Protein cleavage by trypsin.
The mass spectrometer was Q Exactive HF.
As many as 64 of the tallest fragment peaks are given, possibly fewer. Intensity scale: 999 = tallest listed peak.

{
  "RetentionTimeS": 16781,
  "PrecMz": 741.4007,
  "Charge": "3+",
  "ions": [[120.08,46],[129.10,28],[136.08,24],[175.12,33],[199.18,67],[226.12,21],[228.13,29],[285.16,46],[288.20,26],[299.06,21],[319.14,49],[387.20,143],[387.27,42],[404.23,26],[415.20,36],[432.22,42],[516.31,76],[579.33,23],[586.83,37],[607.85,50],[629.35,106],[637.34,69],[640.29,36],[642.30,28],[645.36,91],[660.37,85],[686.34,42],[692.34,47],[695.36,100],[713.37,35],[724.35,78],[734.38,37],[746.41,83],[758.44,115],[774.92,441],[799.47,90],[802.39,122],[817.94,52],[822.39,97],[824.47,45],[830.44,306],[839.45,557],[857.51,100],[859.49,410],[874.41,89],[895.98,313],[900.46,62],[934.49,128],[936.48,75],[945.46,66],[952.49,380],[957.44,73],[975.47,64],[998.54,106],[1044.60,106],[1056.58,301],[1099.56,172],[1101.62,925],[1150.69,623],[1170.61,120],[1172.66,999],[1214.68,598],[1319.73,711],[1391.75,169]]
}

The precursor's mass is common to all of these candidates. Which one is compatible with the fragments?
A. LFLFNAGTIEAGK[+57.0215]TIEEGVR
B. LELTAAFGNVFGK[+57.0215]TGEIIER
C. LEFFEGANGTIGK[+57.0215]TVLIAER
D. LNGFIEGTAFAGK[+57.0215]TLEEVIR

D, which is LNGFIEGTAFAGK[+57.0215]TLEEVIR.

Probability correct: 90%
Peak assignments: 120.08 -> Imm-F, 175.12 -> y1, 228.13 -> b2, 285.16 -> b3, 288.20 -> y2, 319.14 -> int. NGF, 387.27 -> y3, 404.23 -> a4, 415.20 -> b4-NH3, 432.22 -> b4, 516.31 -> y4, 586.83 -> y10(2+), 645.36 -> y5, 660.37 -> y11(2+), 713.37 -> b7-H2O, 746.41 -> y13(2+), 758.44 -> y6, 774.92 -> y14(2+), 830.44 -> y15-H2O(2+), 839.45 -> y15(2+), 859.49 -> y7, 895.98 -> y16(2+), 1044.60 -> y8, 1101.62 -> y9, 1172.66 -> y10, 1319.73 -> y11